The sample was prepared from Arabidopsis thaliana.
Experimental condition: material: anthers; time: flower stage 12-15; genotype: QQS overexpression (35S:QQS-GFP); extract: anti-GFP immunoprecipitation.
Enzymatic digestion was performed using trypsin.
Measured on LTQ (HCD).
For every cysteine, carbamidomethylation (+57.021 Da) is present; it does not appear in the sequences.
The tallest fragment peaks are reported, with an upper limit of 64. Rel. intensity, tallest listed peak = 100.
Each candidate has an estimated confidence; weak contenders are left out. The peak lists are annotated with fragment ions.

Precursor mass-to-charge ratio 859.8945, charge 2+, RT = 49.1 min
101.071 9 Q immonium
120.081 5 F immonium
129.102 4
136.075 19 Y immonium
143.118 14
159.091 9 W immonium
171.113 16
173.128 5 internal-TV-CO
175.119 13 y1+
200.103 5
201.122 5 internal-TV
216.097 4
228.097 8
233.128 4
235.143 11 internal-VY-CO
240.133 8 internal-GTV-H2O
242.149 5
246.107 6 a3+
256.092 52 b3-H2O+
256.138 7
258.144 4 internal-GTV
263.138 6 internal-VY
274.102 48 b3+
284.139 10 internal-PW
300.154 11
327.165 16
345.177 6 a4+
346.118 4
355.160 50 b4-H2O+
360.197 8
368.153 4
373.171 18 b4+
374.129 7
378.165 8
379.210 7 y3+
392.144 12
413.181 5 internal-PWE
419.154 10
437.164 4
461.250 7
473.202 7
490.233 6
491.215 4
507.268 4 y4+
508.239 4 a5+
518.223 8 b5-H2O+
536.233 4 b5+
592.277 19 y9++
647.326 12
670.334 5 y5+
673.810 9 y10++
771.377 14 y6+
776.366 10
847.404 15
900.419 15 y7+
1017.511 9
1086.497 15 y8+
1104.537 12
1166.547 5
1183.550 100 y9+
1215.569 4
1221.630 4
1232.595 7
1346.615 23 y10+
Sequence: DGTVYPWETYQGFR, very high
Modifications: none | Bonds covered: 10 of 13